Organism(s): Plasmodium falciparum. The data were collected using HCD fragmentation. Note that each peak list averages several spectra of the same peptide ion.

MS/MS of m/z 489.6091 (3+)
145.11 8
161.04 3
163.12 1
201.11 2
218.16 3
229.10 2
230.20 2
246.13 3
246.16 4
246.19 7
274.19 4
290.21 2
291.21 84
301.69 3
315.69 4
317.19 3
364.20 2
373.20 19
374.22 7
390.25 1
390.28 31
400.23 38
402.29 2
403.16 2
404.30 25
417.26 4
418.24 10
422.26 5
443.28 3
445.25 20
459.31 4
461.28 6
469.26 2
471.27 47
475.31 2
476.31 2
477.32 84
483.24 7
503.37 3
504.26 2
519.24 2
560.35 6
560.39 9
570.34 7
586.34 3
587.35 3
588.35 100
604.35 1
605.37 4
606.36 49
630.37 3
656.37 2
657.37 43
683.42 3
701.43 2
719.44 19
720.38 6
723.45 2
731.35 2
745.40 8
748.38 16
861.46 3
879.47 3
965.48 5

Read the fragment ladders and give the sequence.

The precursor at m/z 489.6091, charge 3+, has a neutral mass of 1465.805 Da.

For the y series, read from the C-terminus and start from water plus a proton (19.018):
y1 291.21: +272.19 = K(+144.10)
y2 390.28: +99.07 = V
y3 477.32: +87.04 = S
y4 606.36: +129.04 = E
y5 719.44: +113.08 = L/I
y? 879.47: +160.03 = maybe C + G; order not shown
Gap between the last y ion and the whole peptide (MH+): 587.34 = a gap that this step does not resolve

From the N-terminus, the b series, with one proton (1.007) as its origin:
b1 246.16: +245.15 = T with the terminal +144.10
b2 317.19: +71.03 = A
b3 418.24: +101.05 = T
b5 588.35: +170.11 = maybe A + V, or G + L/I; order not shown
b? 748.38: +160.03 = maybe C + G; order not shown
b? 861.46: +113.08 = L/I

From these steps alone: (+144.10)-TAT{170.11}{160.03}LESVK(+144.10). Any L could be I.

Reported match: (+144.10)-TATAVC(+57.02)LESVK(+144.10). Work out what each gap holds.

170.11 Da is AV, whose residues add up to 170.106.
160.03 Da is C(+57.02), whose residues add up to 160.031.
The peptide's calculated mass is 1465.805 Da.

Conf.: 0.99
Fragment assignments:
cleaved tag 145.11
a1 218.16
b1 246.16
y1-NH3 274.19
y1 291.21
b2 317.19
a3 390.25
y2 390.28
b3-H2O 400.23
int C(+57.02)LE 403.16
b3 418.24
y3-H2O 459.31
b4-H2O 471.27
y3 477.32
a5 560.35
b5-H2O 570.34
b5 588.35
y4 606.36
y5-H2O 701.43
y5 719.44
a6 720.38
b6 748.38
b7 861.46
y6 879.47